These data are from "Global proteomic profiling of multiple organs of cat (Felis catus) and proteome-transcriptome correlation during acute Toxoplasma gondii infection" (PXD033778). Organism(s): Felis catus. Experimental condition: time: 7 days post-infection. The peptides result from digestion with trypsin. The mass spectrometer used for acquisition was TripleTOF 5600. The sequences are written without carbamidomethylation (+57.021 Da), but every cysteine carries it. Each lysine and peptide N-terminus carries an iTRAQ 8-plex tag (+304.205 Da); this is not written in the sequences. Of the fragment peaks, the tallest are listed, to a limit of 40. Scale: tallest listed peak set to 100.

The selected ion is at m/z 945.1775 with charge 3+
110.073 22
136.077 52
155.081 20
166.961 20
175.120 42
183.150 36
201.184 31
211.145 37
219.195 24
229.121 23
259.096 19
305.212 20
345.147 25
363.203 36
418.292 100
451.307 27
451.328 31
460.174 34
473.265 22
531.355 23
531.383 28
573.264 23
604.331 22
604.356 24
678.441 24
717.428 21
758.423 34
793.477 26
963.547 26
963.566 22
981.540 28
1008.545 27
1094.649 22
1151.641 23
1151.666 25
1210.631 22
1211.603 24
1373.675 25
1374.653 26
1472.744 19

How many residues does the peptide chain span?
The peptide has 22 residues.

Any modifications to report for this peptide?
No modifications to list.

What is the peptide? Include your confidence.
ILFDTSIGPLVYSDQYLQISTR (confident)

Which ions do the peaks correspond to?
* 136.077 = immonium Y
* 155.081 = internal-GP
* 175.120 = y1
* 183.150 = internal-PL-CO
* 211.145 = internal-PL
* 305.212 = cleaved tag
* 363.203 = y3
* 418.292 = b1
* 531.383 = b2
* 604.331 = y5
* 678.441 = b3
* 717.428 = y6
* 793.477 = b4
* 963.547 = b6-H2O
* 981.540 = b6
* 1008.545 = y8
* 1094.649 = b7
* 1151.666 = b8
* 1373.675 = y11
* 1472.744 = y12

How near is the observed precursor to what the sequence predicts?
Calculated m/z 945.1811 implies an error of -3.9 ppm.

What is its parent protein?
P-type domain-containing protein (SI, A0ABI7WVT0), residues 213 to 234.